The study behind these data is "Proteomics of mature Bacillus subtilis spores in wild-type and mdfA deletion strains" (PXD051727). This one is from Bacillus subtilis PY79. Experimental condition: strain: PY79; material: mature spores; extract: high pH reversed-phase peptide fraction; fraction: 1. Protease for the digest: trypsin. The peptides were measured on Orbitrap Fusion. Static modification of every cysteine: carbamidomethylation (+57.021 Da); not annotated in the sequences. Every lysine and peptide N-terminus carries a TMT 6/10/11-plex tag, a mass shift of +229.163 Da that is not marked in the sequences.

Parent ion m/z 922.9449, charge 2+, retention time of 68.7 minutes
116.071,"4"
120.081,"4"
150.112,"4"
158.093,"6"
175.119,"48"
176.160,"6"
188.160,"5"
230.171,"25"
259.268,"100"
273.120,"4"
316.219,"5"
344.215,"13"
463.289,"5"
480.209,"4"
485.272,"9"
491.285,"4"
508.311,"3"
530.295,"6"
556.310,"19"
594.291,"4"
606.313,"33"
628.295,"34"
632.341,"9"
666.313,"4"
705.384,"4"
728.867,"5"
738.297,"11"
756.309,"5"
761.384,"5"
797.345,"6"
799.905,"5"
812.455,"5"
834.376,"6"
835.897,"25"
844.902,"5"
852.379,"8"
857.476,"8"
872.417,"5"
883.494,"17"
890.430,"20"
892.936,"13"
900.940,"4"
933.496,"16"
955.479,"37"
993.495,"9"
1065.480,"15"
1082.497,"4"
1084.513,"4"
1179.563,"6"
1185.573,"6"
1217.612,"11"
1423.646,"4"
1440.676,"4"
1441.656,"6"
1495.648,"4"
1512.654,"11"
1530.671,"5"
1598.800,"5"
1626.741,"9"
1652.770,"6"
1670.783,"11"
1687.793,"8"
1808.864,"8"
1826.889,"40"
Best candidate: NFDVLDEETGLADR and a sodium ion in place of a proton (+21.982 Da), position not fixed by the fragments (confidence 90%)
From protein: Alkyl hydroperoxide reductase C (ahpC, P80239); Position in protein: 107-120; Protein's organism: Bacillus subtilis; Observed mass: 1843.875 Da
Peak assignments: 120.081 immonium F, 158.093 y1-NH3, 175.119 y1, 230.171 tag ion, 273.120 y2-NH3, 316.219 a1, 344.215 b1, 463.289 a2, 491.285 b2, 628.295 b3, 632.341 y6, 761.384 y7, 872.417 y8-H2O, 890.430 y8, 955.479 b6, 1084.513 b7, 1217.612 y11, 1652.770 b13-H2O, 1670.783 b13